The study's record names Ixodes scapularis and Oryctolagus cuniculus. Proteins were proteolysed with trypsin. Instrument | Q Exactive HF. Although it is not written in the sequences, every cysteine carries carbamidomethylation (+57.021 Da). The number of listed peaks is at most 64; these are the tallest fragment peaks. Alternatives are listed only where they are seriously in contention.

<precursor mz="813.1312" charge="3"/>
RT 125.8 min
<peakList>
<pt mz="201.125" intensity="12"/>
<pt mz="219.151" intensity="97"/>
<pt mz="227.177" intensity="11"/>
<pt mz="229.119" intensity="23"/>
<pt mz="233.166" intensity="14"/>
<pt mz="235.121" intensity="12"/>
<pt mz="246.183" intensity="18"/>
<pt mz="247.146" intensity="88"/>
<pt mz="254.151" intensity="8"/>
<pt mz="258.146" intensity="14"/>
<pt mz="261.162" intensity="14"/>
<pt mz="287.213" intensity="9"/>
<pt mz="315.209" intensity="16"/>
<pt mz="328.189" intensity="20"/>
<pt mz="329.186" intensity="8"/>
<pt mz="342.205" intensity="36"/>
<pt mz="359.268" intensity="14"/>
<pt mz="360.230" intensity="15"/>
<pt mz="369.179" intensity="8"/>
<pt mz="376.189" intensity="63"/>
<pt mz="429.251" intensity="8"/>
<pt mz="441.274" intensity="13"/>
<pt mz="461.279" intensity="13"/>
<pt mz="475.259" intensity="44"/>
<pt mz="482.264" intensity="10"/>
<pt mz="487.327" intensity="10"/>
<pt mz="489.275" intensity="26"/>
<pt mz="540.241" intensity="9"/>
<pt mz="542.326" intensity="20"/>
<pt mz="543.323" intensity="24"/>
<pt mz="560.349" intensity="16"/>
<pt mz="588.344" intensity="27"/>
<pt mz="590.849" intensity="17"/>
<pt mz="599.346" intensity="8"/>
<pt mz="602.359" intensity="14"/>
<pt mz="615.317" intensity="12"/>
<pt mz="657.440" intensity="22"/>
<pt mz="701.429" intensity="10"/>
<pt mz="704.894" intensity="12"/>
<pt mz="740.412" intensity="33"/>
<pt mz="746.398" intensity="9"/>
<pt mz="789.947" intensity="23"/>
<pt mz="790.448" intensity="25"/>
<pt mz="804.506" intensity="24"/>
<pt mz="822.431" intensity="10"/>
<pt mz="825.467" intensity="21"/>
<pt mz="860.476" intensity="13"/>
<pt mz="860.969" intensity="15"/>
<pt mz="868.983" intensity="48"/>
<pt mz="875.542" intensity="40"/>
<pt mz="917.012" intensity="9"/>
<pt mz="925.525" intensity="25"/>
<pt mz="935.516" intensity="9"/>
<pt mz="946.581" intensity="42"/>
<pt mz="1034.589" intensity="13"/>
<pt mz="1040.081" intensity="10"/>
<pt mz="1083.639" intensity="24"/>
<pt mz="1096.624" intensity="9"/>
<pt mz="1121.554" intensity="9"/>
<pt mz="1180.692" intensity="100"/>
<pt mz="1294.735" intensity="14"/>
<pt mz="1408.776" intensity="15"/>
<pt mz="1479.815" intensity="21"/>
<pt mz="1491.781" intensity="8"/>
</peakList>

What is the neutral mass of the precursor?
First m/z − 1.00728, then × 3: 2436.372 Da.

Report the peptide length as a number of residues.
Peptide length = 23 residues.

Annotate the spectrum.
246.183 [y(2) +VK] | 359.268 [y(3) +L] | 487.327 [y(4) +Q] | 657.440 [y(6) +GL] | 804.506 [y(7) +F] | 875.542 [y(8) +A] | 946.581 [y(9) +A] | 1083.639 [y(10) +H] | 542.326 [y(10) 2+] | 1180.692 [y(11) +P] | 590.849 [y(11) 2+] | 1294.735 [y(12) +N] | 1408.776 [y(13) +N] | 704.894 [y(13) 2+] | 1479.815 [y(14) +A] | 740.412 [y(14) 2+] | 789.947 [y(15) 2+ +V] | 825.467 [y(16) 2+ +A] | 868.983 [y(17) 2+ +S] | 925.525 [y(18) 2+ +L] | 247.146 [b(2) +VF] | 360.230 [b(3) +L] | 475.259 [b(4) +D] | 588.344 [b(5) +L] | 701.429 [b(6) +L] | 860.476 [y(17)-NH3 2+] | 917.012 [y(18)-NH3 2+] | 219.151 [a(2)] | 560.349 [a(5)] | 201.125 [internal LS] | 227.177 [internal LL] | 229.119 [internal LD] | 233.166 [internal FL-CO] | 235.121 [internal PH] | 258.146 [internal SAV] | 261.162 [internal FL] | 329.186 [internal SAVA] | 342.205 [internal LDL] | 376.189 [internal FLD] | 489.275 [internal FLDL] | 790.448 [y(15) 2+ 13C]

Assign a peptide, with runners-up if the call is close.
VFLDLLSAVANNPHAAFGLQLVK, probability 99%

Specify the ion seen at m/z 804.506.
The peak at m/z 804.506 belongs to y(7), i.e. the last 7 residues (FGLQLVK), charge 1+.